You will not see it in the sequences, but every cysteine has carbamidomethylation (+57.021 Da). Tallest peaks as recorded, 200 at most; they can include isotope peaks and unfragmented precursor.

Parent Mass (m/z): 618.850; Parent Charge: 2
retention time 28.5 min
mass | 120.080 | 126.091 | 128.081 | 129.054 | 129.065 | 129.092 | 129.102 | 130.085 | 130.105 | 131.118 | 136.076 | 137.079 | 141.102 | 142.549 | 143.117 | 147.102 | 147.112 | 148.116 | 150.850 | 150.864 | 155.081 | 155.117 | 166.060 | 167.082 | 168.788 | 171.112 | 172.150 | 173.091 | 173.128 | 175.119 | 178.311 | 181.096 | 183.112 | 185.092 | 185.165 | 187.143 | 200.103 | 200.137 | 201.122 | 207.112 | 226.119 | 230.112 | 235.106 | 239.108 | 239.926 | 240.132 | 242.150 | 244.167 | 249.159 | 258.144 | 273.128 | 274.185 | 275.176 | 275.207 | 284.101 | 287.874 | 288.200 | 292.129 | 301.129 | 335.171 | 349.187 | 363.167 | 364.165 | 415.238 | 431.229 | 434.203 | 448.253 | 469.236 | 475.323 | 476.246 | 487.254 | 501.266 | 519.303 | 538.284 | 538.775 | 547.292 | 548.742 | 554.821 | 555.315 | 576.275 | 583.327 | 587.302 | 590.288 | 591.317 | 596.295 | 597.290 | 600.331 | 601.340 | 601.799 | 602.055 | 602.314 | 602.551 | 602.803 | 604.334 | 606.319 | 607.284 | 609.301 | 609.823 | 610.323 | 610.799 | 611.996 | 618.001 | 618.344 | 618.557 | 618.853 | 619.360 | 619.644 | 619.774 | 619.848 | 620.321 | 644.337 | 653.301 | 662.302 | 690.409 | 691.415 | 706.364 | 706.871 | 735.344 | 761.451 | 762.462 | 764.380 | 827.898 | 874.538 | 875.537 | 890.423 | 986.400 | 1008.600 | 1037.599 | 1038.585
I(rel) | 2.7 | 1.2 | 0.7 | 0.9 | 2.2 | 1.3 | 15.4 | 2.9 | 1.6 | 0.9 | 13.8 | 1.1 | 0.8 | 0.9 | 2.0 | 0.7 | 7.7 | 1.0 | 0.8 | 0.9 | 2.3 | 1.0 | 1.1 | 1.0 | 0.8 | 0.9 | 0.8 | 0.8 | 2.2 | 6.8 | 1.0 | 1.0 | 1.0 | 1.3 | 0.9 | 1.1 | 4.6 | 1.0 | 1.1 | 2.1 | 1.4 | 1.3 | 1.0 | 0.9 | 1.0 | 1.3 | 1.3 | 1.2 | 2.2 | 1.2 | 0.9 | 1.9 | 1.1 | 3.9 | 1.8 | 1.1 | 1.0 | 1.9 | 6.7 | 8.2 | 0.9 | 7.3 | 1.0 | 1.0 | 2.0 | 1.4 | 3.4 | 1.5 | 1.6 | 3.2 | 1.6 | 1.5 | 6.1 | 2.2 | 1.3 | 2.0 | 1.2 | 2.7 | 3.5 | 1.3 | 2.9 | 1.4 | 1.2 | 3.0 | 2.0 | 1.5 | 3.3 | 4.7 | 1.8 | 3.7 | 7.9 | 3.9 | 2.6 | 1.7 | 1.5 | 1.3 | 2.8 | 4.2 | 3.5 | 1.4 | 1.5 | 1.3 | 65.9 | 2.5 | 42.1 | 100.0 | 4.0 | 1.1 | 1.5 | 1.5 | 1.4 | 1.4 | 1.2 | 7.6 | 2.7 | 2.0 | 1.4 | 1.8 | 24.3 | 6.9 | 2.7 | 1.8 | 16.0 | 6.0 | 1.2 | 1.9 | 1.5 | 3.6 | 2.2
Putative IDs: {"AGAYIASQTVKK": "99%"}
PTMs: none
Chemical formula: C55H93N15O17
Matched intensity: 36%
Backbone bonds with an ion: 9 of 11
Protein: Proteasome subunit beta type-5 (PSMB5, P28074)
Observed mass: 1235.685 Da
Order taken from the database: S7-Q8, T9-V10
Marked peaks: 129.065 is b2, 129.102 is y1-H2O, 130.085 is y1-NH3, 130.105 is y1-H2O M+1, 136.076 is imm(Y), 137.079 is imm(Y) M+1, 147.112 is y1, 148.116 is y1 M+1, 200.103 is b3, 275.207 is y2, 292.129 is int(GAY), 335.171 is a4, 363.167 is b4, 448.253 is a5, 475.323 is y4, 476.246 is b5, 519.303 is y9(2+), 547.292 is b6, 554.821 is y10(2+), 583.327 is y11(2+), 618.853 is precursor(2+), 690.409 is y6, 691.415 is y6 M+1, 761.451 is y7, 874.538 is y8, 875.537 is y8 M+1, 1037.599 is y9

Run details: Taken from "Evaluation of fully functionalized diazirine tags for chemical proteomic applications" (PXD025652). Species of origin: Homo sapiens. Digestion was done with trypsin. Acquisition details: instrument Orbitrap Fusion Lumos, fragmentation HCD.